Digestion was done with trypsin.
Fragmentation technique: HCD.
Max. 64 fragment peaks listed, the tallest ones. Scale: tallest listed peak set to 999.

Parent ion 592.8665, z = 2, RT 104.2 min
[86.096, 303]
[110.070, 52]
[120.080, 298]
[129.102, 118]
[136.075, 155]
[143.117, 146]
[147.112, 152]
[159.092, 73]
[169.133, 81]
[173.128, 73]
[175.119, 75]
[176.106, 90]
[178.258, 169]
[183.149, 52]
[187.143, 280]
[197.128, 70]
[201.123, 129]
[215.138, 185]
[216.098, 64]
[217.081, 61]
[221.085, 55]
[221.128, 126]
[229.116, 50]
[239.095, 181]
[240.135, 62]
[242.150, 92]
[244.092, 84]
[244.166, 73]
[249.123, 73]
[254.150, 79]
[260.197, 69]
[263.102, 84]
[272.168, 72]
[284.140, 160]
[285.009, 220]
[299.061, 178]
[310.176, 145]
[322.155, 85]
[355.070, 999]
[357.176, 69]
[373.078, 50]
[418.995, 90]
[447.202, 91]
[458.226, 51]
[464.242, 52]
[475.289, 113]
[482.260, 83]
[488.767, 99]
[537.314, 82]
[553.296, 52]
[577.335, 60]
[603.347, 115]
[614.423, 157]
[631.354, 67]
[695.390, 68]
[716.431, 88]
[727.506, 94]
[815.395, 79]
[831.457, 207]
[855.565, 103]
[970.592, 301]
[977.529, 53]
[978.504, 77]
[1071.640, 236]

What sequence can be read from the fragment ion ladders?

The uncharged mass of the precursor at m/z 592.8665 (2+) is 1183.718 Da.

y-ion ladder, read starting at the C-terminus, from H2O plus a proton (19.018):
y1 147.112: +128.094 = K
y2 260.197: +113.085 = L/I
y(n) 614.423: +354.226 = an unread stretch
y(n) 727.506: +113.083 = L/I
y(n) 855.565: +128.059 = Q
y(n) 970.592: +115.027 = D
y(n) 1071.640: +101.048 = T
What is left from the last y ion to MH+: 113.09 = L/I

b ions in order from the N-terminus, measured from a proton (1.007):
b2 215.138: +214.131 = possibly L/I + T (order not shown)
b4 458.226: +243.088 = possibly D + Q, or E + N, or G + W (order not shown)

Combined: LTDQL<354.226>LK. These steps give only the mass of each gap. L is written for L/I.

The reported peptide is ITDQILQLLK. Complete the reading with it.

The gap of 354.226 is LQL, calculated 354.227.
Its calculated mass is 1183.718 Da, and the precursor gives 1183.718.

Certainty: 99%
Peak labels:
- 86.096: imm L/I
- 129.102: y1-H2O
- 147.112: y1
- 187.143: a2
- 197.128: b2-H2O
- 215.138: b2
- 260.197: y2
- 357.176: internal DQI
- 458.226: b4
- 553.296: b5-H2O
- 614.423: y5
- 727.506: y6
- 855.565: y7
- 970.592: y8
- 1071.640: y9